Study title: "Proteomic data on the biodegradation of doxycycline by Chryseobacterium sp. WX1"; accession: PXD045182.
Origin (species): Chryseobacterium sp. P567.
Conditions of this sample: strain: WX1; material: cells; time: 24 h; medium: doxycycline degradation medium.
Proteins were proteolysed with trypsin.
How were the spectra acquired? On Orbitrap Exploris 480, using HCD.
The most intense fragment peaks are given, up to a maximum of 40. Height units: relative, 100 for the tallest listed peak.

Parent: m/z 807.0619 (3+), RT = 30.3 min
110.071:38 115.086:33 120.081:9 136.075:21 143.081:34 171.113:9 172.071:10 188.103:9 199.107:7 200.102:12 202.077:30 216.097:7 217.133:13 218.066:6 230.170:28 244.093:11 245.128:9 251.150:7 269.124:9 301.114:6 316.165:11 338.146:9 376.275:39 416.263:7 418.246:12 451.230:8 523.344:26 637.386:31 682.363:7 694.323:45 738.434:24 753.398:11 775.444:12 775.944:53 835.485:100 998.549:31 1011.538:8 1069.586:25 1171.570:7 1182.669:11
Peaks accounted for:
835.485  y5
376.275  y1
110.071  Imm-H
143.081  b2
115.086  a2
998.549  y6
637.386  y3
230.170  cleaved tag
523.344  y2
1069.586  y7
738.434  y4
136.075  Imm-Y
200.102  b3
418.246  y5(2+)
244.093  int. NE
1182.669  y8
172.071  int. GN
120.081  Imm-F
188.103  int. TN-28
338.146  int. AEH
171.113  int. VA
451.230  int. AEHL
216.097  int. TN
251.150  int. HL
199.107  int. PT
301.114  int. GNE
Plausible peptides:
1. AAGNENEDVAEHLAYPTNFK(+229.16) (confidence 99%)
Monoisotopic mass: 2418.1655 Da | Precursor error: -0.7 ppm | Matched intensity: 71% | Bond coverage: 10 of 19 | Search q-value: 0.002 | Precursor neutral mass: 2418.164 Da | Residues whose order the peaks leave open: N4-H12